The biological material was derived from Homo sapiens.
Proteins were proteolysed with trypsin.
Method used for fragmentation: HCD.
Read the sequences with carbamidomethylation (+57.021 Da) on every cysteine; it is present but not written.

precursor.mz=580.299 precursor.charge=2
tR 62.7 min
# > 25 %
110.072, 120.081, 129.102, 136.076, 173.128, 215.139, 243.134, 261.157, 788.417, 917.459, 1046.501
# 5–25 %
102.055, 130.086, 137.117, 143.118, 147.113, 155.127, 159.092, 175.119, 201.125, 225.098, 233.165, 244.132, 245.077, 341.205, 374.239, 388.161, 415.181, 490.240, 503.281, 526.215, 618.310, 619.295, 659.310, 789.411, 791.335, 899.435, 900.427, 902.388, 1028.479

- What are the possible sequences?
  IEEGLDQ[Deamidated]INK [confident]

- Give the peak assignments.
  - a2, 215.139
- b2, 243.134
- y8, 917.459
- y9, 1046.501
- y2, 261.157
- y7, 788.417
- y1-18, 129.102
- y1, 147.113
- y5, 618.310
- imm. E, 102.055
- y3, 374.239
- b8, 899.435
- y4, 503.281
- y1-17, 130.086
- internal-DQ[Deamidated], 245.077
- y2-17, 244.132
- internal-EGLD, 415.181
- y9-18, 1028.479
- y8-17, 900.427

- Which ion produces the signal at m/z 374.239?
  The peak at m/z 374.239 belongs to y3, i.e. the last 3 residues (INK), charge 1+.

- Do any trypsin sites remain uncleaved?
  Zero.